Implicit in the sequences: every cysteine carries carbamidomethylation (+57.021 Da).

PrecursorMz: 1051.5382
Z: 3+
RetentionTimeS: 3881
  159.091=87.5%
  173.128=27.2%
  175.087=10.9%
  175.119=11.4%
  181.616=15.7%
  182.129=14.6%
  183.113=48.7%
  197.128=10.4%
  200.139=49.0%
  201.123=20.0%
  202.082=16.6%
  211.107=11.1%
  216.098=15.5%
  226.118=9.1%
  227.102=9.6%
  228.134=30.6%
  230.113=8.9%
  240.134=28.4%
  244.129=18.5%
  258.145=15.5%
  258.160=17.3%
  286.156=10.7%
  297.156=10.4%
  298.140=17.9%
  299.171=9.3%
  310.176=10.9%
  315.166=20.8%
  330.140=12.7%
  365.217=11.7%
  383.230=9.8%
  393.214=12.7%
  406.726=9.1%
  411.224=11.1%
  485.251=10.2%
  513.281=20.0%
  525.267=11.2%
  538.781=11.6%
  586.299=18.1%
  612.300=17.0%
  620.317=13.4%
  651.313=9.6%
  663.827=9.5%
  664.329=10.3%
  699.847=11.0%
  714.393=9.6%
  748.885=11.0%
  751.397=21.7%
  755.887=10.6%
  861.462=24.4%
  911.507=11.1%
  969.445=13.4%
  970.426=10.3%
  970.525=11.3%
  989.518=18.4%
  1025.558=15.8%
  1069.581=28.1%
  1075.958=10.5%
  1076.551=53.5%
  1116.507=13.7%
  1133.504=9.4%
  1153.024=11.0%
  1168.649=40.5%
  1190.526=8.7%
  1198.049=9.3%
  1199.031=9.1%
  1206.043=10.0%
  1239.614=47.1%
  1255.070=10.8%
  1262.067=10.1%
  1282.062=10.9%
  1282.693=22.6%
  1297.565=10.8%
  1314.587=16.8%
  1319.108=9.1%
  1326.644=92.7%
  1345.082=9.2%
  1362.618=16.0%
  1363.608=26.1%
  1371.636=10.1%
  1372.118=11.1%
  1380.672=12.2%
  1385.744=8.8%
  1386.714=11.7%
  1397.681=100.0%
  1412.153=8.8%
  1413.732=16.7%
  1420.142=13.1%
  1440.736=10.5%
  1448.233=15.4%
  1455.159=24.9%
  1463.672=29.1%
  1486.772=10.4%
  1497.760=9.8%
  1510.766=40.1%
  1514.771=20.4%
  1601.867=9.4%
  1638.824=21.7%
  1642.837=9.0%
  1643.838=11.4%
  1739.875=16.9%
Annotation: 175.119: y1, 485.251: y3, 586.299: y4, 714.393: y5, 861.462: y6, 989.518: y7, 1076.551: y8, 538.781: y8^2, 1239.614: y9, 620.317: y9^2, 1326.644: y10, 663.827: y10^2, 1397.681: y11, 1510.766: y12, 755.887: y12^2, 1638.824: y13, 1739.875: y14, 1448.233: y25^2, 258.145: b3, 1069.581: b11, 1168.649: b12, 1282.693: b13, 1413.732: b14, 1514.771: b15, 1642.837: b16, 240.134: b3-H2O, 1497.760: b15-NH3, 748.885: b15-H2O^2, 1385.744: a14, 173.128: internal SL-CO, 183.113: internal SL-H2O, 201.123: internal SL, 216.098: internal SQ, 230.113: internal TQ, 393.214: internal KTY, 664.329: y10^2 M+1, 1643.838: b16 M+1
Possible identities:
  GSLPTVGRAMVVNMTQLASYSQFKTYFR [almost certain]
Modified residues: none; Formula: C141H222N38O40S2; Calculated mass: 3151.5947 Da; Mass error: -0.6 ppm; Intensity explained: 49%; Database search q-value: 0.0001; Measured neutral mass: 3151.593 Da; Order not fixed by the main ion series: G1-L3, P4-V11, Y26-F27

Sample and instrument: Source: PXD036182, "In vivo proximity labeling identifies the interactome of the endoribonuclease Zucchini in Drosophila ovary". organism=Drosophila melanogaster. Sample details: material: ovary; genotype: transgenic Zucchini-TurboID; treatment: bait: Zucchini-TurboID; extract: streptavidin-enriched biotinylated peptides. Proteins were digested with trypsin. How were the spectra acquired? On Orbitrap Eclipse, using HCD.